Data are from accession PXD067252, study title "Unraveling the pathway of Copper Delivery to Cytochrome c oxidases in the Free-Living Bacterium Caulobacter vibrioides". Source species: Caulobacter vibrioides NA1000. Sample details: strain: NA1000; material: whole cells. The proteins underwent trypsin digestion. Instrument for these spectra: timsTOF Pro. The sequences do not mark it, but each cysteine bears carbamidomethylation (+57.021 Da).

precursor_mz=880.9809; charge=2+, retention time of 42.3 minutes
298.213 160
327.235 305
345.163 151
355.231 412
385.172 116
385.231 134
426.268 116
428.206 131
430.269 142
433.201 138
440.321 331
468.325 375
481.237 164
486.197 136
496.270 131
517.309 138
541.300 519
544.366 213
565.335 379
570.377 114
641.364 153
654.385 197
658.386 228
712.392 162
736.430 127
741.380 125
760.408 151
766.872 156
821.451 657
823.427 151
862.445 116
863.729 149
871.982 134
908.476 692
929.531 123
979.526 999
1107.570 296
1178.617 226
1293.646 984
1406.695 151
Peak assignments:
y9	979.53
y12	1293.65
y8	908.48
y7	821.45
b4	355.23
b6-H2O	565.34
b5	468.33
a5	440.32
y10	1107.57
y6	658.39
y11	1178.62
b7	654.39
LAL internal	298.21
y6-NH3	641.36
y14^2+	760.41
y4	430.27
parent-H2O^2+	871.98
Best candidate: GLALIDAQASYDLGVVR
Estimated confidence: 99%
PTMs: none
Elemental formula: C78H129N21O25
Monoisotopic mass: 1759.9468 Da
Mass error: +0.2 ppm
Protein: Ferrichrome-iron receptor (CCNA_01856, A0A0H3C999)
Protein positions: 675-691
Taxon: Caulobacter vibrioides
Neutral mass: 1759.947 Da
Order not fixed by the main ion series: G1-A3, D12-L13, G14-R17